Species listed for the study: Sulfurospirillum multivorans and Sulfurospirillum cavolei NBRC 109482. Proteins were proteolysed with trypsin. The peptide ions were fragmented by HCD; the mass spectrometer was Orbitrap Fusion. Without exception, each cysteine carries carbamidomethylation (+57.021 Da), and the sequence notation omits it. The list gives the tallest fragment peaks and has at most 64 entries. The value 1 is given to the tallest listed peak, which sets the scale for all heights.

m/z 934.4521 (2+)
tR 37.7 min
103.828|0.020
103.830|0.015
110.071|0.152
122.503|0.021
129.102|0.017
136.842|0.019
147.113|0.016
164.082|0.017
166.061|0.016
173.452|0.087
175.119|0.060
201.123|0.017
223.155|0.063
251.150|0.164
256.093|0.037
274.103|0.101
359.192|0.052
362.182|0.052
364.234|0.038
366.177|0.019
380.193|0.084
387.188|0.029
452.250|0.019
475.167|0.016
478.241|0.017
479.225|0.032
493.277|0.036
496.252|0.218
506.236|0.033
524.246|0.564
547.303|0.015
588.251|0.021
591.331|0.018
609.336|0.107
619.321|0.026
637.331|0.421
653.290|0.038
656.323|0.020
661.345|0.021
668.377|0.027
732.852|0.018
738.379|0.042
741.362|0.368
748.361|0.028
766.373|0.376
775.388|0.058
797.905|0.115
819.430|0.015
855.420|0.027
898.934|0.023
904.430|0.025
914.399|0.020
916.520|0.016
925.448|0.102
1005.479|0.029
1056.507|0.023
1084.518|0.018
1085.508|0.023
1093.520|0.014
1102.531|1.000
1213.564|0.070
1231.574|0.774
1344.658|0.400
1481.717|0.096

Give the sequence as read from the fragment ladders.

Precursor neutral mass is 1866.890 Da (m/z 934.4521, charge state 2+).

y series read C-terminus first; origin at water plus a proton (19.018):
y1 175.119: +156.101 = R
y? 547.303: +372.184 = a gap of unknown composition
y? 661.345: +114.042 = N
y? 775.388: +114.043 = N
y? 904.430: +129.042 = E
y? 1005.479: +101.049 = T
y? 1102.531: +97.052 = P
y? 1231.574: +129.043 = E
y? 1344.658: +113.084 = L/I
y? 1481.717: +137.059 = H
Spacing between the final y ion and MH+: 386.18 = a gap of unknown composition

b ions, from the N-terminus, starting at a proton (1.007):
b? 274.103: +273.096 = a gap that could be C(+57.02) + L/I, or S + W
b? 387.188: +113.085 = L/I
b? 524.246: +137.058 = H
b? 637.331: +113.085 = L/I
b? 766.373: +129.042 = E
b? 1093.520: +327.147 = a gap of unknown composition

These singly charged ions give only part of the sequence: (273.096 Da)LHLEPTENN(372.184 Da)R. Read L as L or I.

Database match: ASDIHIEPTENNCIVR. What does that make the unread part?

273.096 Da is ASD, whose residues add up to 273.096.
372.184 Da is C(cam)IV, whose residues add up to 372.183.
Calculated mass 1866.889 Da; observed 1866.890 Da.

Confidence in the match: 0.99
Peak annotations:
y9 1102.531
y10 1231.574
b5 524.246
b6 637.331
y11 1344.658
b7 766.373
y12^2 741.362
a5 496.252
internal IH 251.150
Imm-H 110.071
y13^2 797.905
a6 609.336
precursor-18^2 925.448
b3 274.103
y12 1481.717
internal HIE 380.193
y10-18 1213.564
internal IH-28 223.155
y1 175.119
y6 775.388
a4 359.192
internal HIE-18 362.182
a7 738.379
internal IHI 364.234
b3-18 256.093
internal IHIE 493.277
b5-18 506.236
b4 387.188
y8 1005.479
b7-18 748.361
y14^2 855.420
b6-18 619.321
y7 904.430
y9-17 1085.508
y15^2 898.934
y5 661.345
internal DIH 366.177
y9-18 1084.518
y12-17^2 732.852
y4 547.303
b10 1093.520